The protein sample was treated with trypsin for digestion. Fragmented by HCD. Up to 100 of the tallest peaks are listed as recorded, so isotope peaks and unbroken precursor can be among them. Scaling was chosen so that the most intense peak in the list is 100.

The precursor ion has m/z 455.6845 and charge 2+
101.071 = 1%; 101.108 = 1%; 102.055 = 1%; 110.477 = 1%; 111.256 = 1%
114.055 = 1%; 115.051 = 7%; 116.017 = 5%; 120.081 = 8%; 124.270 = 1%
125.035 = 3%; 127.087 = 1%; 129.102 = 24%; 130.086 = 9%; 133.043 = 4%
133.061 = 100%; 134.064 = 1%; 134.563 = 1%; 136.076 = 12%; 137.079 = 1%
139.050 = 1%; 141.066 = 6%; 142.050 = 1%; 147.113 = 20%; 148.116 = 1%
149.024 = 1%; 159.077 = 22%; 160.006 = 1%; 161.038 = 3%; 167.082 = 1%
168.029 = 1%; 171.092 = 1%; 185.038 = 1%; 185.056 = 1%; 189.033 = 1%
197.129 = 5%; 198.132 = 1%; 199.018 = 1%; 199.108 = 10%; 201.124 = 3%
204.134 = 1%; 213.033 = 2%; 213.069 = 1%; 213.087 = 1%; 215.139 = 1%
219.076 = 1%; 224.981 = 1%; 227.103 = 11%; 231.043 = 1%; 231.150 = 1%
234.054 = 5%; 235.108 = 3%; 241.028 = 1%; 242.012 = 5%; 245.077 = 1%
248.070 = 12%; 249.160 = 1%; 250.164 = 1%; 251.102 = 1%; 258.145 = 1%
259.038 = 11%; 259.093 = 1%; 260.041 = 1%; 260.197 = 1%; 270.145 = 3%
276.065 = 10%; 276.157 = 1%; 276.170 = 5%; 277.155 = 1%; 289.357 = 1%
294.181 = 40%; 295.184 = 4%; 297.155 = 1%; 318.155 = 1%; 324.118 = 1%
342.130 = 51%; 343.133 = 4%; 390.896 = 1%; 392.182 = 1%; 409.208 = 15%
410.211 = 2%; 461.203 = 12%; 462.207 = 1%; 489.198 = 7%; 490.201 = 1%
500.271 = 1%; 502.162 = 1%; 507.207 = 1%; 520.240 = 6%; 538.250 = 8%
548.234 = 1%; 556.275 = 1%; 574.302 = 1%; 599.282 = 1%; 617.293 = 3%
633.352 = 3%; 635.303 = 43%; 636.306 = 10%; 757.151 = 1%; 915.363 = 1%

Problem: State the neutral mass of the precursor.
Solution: Neutral mass = 2 × (m/z − 1.00728) = 909.354 Da.

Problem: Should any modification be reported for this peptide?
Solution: Yes. Present: carbamidomethylation on C2.

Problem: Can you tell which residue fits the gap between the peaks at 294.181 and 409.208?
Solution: Gap: 115.027 | Match: aspartate (D) | Residue mass: 115.027

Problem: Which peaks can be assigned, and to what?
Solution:
ion	m/z
int. PED	342.130
y5	635.303
y2	294.181
y1-H2O	129.102
y1	147.113
y3	409.208
a2	248.070
b2	276.065
y5 iso1	636.306
y1-NH3	130.086
imm F	120.081
y4	538.250
int. PEDF	489.198
y4-H2O	520.240
y2-H2O	276.170
y2 iso1	295.184
int. PED iso1	343.133
imm C(cam)	133.043
y5-H2O	617.293
y3 iso1	410.211
y5²⁺	318.155
int. PEDF iso1	490.201
y1 iso1	148.116
b4	502.162
y3-NH3	392.182
imm E	102.055
y2-NH3	277.155
int. PED-H2O	324.118
imm K	101.108

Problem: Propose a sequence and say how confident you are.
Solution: DC(cam)PEDFK (prob. 99%)

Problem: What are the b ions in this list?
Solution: b2 and b4.

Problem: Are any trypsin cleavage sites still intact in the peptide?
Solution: No, none.

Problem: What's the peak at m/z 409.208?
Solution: Peak at m/z 409.208, assigned y3: the last 3 residues (DFK), charge 1+.